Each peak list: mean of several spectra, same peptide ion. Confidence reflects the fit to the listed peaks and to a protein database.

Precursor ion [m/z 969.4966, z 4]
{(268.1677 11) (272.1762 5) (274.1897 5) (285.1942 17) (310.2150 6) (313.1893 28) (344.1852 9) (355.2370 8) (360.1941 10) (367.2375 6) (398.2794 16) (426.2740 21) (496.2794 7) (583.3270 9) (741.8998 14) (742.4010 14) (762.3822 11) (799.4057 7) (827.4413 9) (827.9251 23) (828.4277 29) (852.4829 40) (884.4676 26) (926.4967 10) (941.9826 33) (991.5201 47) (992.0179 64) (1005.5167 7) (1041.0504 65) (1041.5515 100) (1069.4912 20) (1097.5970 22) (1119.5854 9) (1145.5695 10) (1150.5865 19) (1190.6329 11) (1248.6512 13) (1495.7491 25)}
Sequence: AAGLLPLGVEGEN(+0.98)SADWIVVDLGDVIVHVMQEESRR, 0.90
Modified residues: deamidation on N13; Calculated monoisotopic mass: 3873.9571 Da; Share of listed intensity explained: 77%; Bonds covered: 10 of 35; Protein: Ribosomal silencing factor RsfS (rsfS, P0AAT6); Organism: Escherichia coli; Order not fixed by the main ion series: A1-L4, P6-D16, G23-D24, V25-R36
Assignments: 741.8998 y12++, 827.9251 y14++, 884.4676 y15++, 941.9826 y16++, 991.5201 y17++, 1041.0504 y18++, 1097.5970 y19++, 1190.6329 y20++, 1150.5865 y31+++, 313.1893 b4, 426.2740 b5, 1495.7491 b16, 285.1942 a4, 398.2794 a5, 268.1677 internal PLG, 355.2370 internal AGLL, 367.2375 internal PLGV, 496.2794 internal PLGVE, 742.4010 y12++ isotope, 828.4277 y14++ isotope, 992.0179 y17++ isotope, 1041.5515 y18++ isotope

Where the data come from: The sample material stems from Escherichia coli. The technique used to fragment the peptides was HCD.